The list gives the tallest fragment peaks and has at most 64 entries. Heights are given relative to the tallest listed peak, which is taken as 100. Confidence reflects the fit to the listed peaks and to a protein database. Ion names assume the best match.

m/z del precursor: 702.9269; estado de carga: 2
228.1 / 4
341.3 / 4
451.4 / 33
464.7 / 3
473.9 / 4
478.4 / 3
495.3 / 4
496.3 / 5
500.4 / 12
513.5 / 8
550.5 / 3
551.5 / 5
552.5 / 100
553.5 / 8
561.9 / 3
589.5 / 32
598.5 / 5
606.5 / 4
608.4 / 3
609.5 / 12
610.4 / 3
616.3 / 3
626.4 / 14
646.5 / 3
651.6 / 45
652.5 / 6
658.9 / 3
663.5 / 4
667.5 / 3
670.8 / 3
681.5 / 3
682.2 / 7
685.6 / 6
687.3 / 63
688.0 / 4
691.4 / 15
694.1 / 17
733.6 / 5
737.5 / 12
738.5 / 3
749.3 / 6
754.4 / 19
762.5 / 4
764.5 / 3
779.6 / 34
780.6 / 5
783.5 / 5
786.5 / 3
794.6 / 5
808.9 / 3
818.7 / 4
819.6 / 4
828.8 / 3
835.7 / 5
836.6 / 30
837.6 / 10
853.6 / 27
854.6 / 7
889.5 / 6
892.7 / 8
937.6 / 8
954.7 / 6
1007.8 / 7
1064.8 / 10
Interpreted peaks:
  451.4 y1
  552.5 y2
  651.6 y3
  779.6 y4
  892.7 y5
  1007.8 y6
  1064.8 y7
  589.5 y8(2+)
  646.5 y9(2+)
  341.3 b3
  513.5 b5
  626.4 b6
  754.4 b7
  853.6 b8
  954.7 b9
  496.3 b5-NH3
  608.4 b6-H2O
  609.5 b6-NH3
  737.5 b7-NH3
  836.6 b8-NH3
  937.6 b9-NH3
  598.5 a6
  694.1 precursor-H2O(2+)
  553.5 y2 isotope
  610.4 b6-NH3 isotope
  652.5 y3 isotope
  738.5 b7-NH3 isotope
  780.6 y4 isotope
  837.6 b8-NH3 isotope
  854.6 b8 isotope
Shortlist:
#1 LNIGDLQVTK[TMTpro] - near certain
PTMs: a TMTpro tag on K10; Theoretical neutral mass: 1403.8309 Da; Error: +6.0 ppm; Explained intensity: 69%; Cleavages seen: 9 of 9; Precursor neutral mass: 1403.839 Da; Stretches of unproven order: none

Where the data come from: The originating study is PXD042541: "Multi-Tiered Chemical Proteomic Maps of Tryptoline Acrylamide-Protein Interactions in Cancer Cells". In terms of species, the sample is from Homo sapiens. Recorded for this sample: strain: Ramos; material: cells. Digested with trypsin. The technique used to fragment the peptides was CID. Low-resolution MS/MS; allow 0.5 m/z on fragment masses.